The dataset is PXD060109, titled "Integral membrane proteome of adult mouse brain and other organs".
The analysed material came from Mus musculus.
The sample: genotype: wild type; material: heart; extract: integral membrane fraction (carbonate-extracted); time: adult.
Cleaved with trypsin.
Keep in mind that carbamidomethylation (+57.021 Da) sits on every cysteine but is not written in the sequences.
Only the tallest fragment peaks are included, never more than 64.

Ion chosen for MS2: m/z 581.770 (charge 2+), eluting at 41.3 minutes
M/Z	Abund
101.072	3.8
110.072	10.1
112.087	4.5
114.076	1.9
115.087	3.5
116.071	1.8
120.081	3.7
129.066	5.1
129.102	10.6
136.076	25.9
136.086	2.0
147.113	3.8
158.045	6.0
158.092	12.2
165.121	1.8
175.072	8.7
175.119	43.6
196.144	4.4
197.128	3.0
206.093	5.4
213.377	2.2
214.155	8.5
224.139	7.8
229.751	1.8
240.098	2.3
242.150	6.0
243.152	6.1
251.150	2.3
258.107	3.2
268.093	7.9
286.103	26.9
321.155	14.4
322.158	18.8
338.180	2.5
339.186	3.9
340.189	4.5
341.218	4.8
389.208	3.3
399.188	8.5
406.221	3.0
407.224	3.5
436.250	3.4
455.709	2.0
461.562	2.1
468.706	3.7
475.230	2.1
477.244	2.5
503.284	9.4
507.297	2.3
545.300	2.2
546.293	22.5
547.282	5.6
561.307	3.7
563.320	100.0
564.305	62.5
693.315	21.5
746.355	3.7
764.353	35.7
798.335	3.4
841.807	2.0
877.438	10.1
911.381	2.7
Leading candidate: (fo)-EQIASEQSSR (confidence 90%)
Molecular formula: C45H75N15O21 | Monoisotopic mass: 1161.5262 Da | Explained intensity: 31% | Protein: Saccharopine dehydrogenase-like oxidoreductase (Sccpdh, Q8R127) | Position in protein: 30-39 | Organism: Mus musculus | Measured neutral mass: 1161.525 Da
Peak annotations: 101.072 imm. Q, 112.087 imm. R-NH3, 158.045 b1, 158.092 y1-NH3, 175.119 y1, 258.107 a2, 268.093 b2-H2O, 286.103 b2, 399.188 b3, 477.244 y4, 693.315 y6, 764.353 y7, 877.438 y8